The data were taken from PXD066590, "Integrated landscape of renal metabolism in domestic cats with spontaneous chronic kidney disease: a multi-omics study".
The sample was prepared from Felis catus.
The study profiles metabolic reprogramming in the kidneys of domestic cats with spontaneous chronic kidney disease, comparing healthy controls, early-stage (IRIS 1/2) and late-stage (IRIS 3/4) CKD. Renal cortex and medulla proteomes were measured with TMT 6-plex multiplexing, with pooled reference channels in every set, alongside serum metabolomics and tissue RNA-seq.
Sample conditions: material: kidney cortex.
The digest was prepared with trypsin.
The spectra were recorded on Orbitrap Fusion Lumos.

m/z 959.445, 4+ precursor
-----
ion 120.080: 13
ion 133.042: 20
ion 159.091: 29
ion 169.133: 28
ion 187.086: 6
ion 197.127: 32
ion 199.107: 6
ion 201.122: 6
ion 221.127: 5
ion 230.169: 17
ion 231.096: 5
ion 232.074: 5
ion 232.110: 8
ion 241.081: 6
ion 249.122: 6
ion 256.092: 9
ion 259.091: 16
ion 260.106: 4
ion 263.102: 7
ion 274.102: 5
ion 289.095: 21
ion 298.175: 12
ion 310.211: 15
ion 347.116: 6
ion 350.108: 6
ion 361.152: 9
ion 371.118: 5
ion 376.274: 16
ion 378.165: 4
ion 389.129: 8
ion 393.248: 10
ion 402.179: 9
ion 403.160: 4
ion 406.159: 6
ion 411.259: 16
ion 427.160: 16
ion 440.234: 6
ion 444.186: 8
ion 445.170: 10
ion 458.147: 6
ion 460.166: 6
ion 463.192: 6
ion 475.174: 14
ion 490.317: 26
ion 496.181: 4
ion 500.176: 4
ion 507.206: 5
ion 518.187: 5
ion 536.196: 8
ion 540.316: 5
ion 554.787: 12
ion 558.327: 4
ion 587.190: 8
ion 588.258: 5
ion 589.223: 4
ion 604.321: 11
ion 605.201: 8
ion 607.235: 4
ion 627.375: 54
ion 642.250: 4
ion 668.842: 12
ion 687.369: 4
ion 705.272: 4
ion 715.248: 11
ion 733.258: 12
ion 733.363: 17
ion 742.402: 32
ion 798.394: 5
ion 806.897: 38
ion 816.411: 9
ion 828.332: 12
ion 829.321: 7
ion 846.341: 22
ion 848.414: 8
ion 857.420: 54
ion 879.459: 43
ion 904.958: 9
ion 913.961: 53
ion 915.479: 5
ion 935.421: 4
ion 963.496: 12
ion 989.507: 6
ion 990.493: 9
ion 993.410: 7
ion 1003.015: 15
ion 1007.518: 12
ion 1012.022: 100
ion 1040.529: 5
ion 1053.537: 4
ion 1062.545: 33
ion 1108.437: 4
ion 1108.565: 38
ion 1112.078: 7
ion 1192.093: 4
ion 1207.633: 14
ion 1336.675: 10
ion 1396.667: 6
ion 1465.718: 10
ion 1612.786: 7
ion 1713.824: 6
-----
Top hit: EEWC(+57.02)QIFDGTDAC(+57.02)VTPVLTFEEVTQHDHNK(+229.16) (firm, 99%)
Modifications: carbamidomethylation on C4, carbamidomethylation on C13 and a TMT 6/10/11-plex tag on K30 | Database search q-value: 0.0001 | Source protein: Alpha-methylacyl-CoA racemase (SLC45A2, A0ABI7Y157) | Residues the ladder does not order: G9-A12
Peak identities: 120.080 is immonium F, 133.042 is immonium C(cam), 159.091 is immonium W, 169.133 is int. PV-CO, 197.127 is int. PV, 199.107 is int. TP, 201.122 is int. VT, 221.127 is int. TF-CO, 230.169 is whole tag, 231.096 is a2, 232.074 is int. AC(+57.02), 232.110 is int. C(+57.02)V-CO, 241.081 is b2-H2O, 249.122 is int. TF, 256.092 is int. DGT-H2O, 259.091 is b2, 260.106 is int. C(+57.02)V, 263.102 is int. FD, 274.102 is int. DGT, 289.095 is int. C(+57.02)Q, 298.175 is int. VTP, 310.211 is int. PVL, 347.116 is int. WC(+57.02), 361.152 is int. C(+57.02)VT, 376.274 is y1, 378.165 is int. TFE, 389.129 is int. DGTD, 402.179 is int. C(+57.02)QI, 406.159 is int. FEE, 411.259 is int. TPVL, 427.160 is b3-H2O, 440.234 is y5²⁺, 445.170 is b3, 475.174 is int. WC(+57.02)Q, 490.317 is y2, 507.206 is int. TFEE, 554.787 is y7²⁺, 558.327 is int. PVLTF, 587.190 is b4-H2O, 588.258 is int. WC(+57.02)QI, 604.321 is y8²⁺, 605.201 is b4, 627.375 is y3, 668.842 is y9²⁺, 687.369 is int. PVLTFE, 715.248 is b5-H2O, 733.258 is b5, 733.363 is y10²⁺, 742.402 is y4, 806.897 is y11²⁺, 828.332 is b6-H2O, 829.321 is b6-NH3, 846.341 is b6, 848.414 is y12-H2O²⁺, 857.420 is y12²⁺, 879.459 is y5, 904.958 is y13-H2O²⁺, 913.961 is y13²⁺, 963.496 is y14²⁺, 989.507 is y6-H2O, 990.493 is y6-NH3, 993.410 is b7, 1003.015 is y15-H2O²⁺, 1007.518 is y6, 1012.022 is y15²⁺, 1053.537 is y16-H2O²⁺, 1062.545 is y16²⁺, 1108.437 is b8, 1108.565 is y7, 1112.078 is y17²⁺, 1192.093 is y18²⁺, 1207.633 is y8, 1336.675 is y9, 1465.718 is y10, 1612.786 is y11, 1713.824 is y12